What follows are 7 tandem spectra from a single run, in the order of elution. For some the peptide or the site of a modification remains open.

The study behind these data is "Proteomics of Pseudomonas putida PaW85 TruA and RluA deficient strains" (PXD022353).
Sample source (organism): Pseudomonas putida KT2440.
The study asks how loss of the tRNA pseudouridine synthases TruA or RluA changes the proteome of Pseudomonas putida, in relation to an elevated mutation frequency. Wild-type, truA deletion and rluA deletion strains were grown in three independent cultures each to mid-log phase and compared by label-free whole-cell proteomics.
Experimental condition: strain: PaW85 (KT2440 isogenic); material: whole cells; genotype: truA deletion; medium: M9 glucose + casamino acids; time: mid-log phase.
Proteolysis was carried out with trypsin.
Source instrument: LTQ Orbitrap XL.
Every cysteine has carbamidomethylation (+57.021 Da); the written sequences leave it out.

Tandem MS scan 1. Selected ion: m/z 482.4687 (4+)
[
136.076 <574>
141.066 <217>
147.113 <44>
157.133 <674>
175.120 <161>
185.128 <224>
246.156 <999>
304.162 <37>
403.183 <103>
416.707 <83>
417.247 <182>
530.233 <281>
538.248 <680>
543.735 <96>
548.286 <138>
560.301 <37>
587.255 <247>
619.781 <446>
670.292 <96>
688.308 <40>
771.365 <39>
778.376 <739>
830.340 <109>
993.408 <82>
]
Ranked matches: {"NRSGDGTYNEWERDAR isolated at M+1": "90%"}
Elemental formula: C78H116N28O30
Monoisotopic mass: 1924.8412 Da
Cleavages seen: 7 of 15
Peak annotations: y1 (175.120), y2 (246.156), y6^2 (416.707), y8^2 (538.248), y9^2 (619.781), b5 (530.233), b6 (587.255), b7 (688.308), immonium Y (136.076)

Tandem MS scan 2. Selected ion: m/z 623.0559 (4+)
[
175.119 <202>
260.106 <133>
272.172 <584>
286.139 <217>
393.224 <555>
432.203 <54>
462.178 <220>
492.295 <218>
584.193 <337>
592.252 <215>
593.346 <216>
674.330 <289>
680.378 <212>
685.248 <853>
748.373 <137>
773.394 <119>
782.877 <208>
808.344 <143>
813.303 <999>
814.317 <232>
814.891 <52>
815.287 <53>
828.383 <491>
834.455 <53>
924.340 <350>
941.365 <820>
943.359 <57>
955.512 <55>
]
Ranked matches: {"EGLVLHLSEHHGDACPGSTVFAR": "70%", "DGLILHLSEHHGDACPGSTVFAR": "20%"}
Peak annotations (best match): y1 (175.119), y3 (393.224), y4 (492.295), y5 (593.346), y6 (680.378), y8 (834.455), b14^2 (748.373), b15^2 (828.383)

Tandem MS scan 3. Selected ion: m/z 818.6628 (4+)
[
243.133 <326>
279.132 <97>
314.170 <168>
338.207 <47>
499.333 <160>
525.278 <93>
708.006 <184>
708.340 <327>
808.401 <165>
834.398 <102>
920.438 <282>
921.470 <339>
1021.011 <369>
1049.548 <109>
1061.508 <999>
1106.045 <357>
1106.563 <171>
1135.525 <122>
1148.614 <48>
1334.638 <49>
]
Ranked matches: {"MGLKNTYLQVPASAQGLYAQGYDADDKPVR isolated at M+2": "60%", "MGLKNTYLQVPASAQGLYAQGYDDADKPVR isolated at M+2": "30%"}
Peak annotations (best match): y4 (499.333), y10 (1135.525), y12 (1334.638), y15^2 (834.398), y20^2 (1061.508), y20^3 (708.006), b7 (808.401), b8 (921.470), b9 (1049.548), b9^2 (525.278), b10 (1148.614), b6-H2O^2 (314.170), y20^3 13C (708.340)

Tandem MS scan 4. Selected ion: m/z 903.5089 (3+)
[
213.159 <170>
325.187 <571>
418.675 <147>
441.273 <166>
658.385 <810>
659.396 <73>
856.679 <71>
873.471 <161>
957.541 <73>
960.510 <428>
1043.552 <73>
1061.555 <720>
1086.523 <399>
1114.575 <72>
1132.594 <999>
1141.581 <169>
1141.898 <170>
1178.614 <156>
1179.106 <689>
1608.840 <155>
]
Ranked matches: {"LVIDINGATLAAPLNVATSNTPISSVR isolated at M+1": "80%", "LVIDIN[Deamidated]GATLAAPLNVATSNTPISSVR": "10%"}
Peak annotations (best match): y6 (658.385), y8 (873.471), y9 (960.510), y10 (1061.555), y11 (1132.594), b2 (213.159), b4 (441.273), y10-H2O (1043.552), y11-H2O (1114.575), int PLN (325.187)

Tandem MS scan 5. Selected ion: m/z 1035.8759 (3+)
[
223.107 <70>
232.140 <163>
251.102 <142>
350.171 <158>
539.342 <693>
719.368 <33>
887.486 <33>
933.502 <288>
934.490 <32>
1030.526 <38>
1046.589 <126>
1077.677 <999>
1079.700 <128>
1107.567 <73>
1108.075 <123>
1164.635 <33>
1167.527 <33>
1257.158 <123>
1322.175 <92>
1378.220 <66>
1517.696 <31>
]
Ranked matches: {"SYVLEWIGERPLIDYSHLTLTLASDGR isolated at M+1": "90%"}
Elemental formula: C141H218N36O43
Monoisotopic mass: 3103.5978 Da
Cleavages seen: 8 of 26
Peak annotations: y2 (232.140), y7 (719.368), y9 (933.502), y10 (1046.589), y20^2 (1107.567), y22^2 (1257.158), y24^2 (1378.220), b2 (251.102), b3 (350.171), a2 (223.107), y20^2 13C (1108.075)

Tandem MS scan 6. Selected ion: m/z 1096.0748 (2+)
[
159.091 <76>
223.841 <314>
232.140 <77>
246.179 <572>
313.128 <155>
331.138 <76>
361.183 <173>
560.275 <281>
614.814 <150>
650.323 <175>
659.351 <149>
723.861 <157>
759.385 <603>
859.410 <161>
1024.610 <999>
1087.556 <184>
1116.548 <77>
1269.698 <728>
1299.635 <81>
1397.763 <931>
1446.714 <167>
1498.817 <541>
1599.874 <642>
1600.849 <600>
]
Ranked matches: {"GSWFLTTGASSAGPGIELLLGR isolated at M+1": "70%", "GSWFLTTGAGSTGPGIELLLGR isolated at M+1": "20%"}
Peak annotations (best match): y2 (232.140), y10 (1024.610), y13 (1269.698), y15 (1397.763), y16 (1498.817), y17 (1599.874), b3 (331.138), b3-H2O (313.128), immonium W (159.091)

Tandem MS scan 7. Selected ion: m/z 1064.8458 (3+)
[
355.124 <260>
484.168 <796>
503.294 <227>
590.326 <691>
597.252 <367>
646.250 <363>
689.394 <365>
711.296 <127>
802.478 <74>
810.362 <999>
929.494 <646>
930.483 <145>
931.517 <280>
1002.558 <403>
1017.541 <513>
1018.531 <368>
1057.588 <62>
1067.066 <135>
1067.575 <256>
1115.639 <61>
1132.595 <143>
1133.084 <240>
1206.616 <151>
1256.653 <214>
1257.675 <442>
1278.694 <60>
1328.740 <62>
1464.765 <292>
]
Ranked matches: {"QAGDELN[Ammonia-loss]VSIEPEEAYGEYLAELVSTLNR": "55%", "Q[Ammonia-loss]AGDELNVSIEPEEAYGEYLAELVSTLNR": "15%", "something unlisted": "30%"}
Peak annotations (best match): y4 (503.294), y5 (590.326), y6 (689.394), y7 (802.478), y8 (931.517), y9 (1002.558), y10 (1115.639), y11 (1278.694), y13 (1464.765), b7 (711.296), b8 (810.362), b4-NH3 (355.124), b5-NH3 (484.168), b6-NH3 (597.252)